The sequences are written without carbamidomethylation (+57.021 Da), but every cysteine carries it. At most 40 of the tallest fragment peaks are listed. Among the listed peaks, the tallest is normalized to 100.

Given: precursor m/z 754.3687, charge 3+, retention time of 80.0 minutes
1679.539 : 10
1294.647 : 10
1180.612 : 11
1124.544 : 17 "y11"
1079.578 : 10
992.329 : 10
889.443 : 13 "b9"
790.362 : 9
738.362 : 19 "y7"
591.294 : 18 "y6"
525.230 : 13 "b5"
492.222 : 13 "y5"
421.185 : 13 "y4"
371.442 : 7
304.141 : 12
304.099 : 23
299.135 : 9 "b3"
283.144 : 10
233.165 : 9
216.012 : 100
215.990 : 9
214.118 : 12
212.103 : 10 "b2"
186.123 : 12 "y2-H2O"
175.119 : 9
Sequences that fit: {"PNSPEPPAVFTGDTLFVAGCGK": "fairly high, 90%"}
Monoisotopic mass: 2260.0834 Da | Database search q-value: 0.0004

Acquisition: The sample under study is from Bos taurus. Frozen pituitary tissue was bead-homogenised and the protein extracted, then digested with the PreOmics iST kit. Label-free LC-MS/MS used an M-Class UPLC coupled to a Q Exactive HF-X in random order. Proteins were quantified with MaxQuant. Sample details: material: anterior pituitary; time: 21 weeks of age. The protein sample was treated with trypsin for digestion. MS2 fragmentation method: HCD.